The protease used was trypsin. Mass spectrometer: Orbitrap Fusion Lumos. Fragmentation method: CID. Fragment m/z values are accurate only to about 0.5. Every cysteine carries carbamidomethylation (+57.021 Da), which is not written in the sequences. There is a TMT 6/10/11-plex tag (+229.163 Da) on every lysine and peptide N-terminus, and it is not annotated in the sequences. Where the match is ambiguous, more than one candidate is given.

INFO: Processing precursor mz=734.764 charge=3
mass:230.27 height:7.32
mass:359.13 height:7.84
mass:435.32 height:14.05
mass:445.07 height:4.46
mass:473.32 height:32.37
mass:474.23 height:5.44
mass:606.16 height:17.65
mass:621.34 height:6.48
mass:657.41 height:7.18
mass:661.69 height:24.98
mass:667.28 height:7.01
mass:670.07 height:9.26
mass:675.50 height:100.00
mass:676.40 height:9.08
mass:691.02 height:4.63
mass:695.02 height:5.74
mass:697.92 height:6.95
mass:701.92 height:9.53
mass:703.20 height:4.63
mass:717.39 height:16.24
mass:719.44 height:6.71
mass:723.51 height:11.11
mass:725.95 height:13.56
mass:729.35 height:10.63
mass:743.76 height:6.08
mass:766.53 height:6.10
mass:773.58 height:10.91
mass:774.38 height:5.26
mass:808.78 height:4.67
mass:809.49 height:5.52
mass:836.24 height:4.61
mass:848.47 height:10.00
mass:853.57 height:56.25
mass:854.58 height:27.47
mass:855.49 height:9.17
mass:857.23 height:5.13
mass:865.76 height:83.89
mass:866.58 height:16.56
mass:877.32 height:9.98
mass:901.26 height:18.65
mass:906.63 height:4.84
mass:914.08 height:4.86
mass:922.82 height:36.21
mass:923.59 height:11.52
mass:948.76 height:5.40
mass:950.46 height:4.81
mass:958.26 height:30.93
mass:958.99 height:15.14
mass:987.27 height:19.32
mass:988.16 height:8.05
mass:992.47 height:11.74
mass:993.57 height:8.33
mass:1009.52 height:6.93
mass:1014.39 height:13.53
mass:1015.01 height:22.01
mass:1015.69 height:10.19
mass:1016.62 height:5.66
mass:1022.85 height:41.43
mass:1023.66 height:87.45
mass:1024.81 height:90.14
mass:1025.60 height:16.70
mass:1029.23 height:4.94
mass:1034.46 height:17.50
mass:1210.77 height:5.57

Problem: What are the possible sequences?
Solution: ENPFFQKPVALANLR
ID confidence: 99%
Also possible: nothing close

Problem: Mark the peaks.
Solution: y6 657.41 | y8 +PV 853.57 | y9 +K 1210.77 | y9^2 606.16 | y10^2 +Q 670.07 | y11^2 +F 743.76 | y14^2 +NPF 922.82 | b4 717.39 | b6 +FQ 992.47 | b7^2 +K 675.50 | b9^2 +PV 773.58 | b12^2 +ALA 901.26 | b13^2 +N 958.26 | b14^2 +L 1015.01 | y4 or b2 473.32 | y13^2 or b11^2 865.76 | y8 isotope 854.58 | b6 isotope 993.57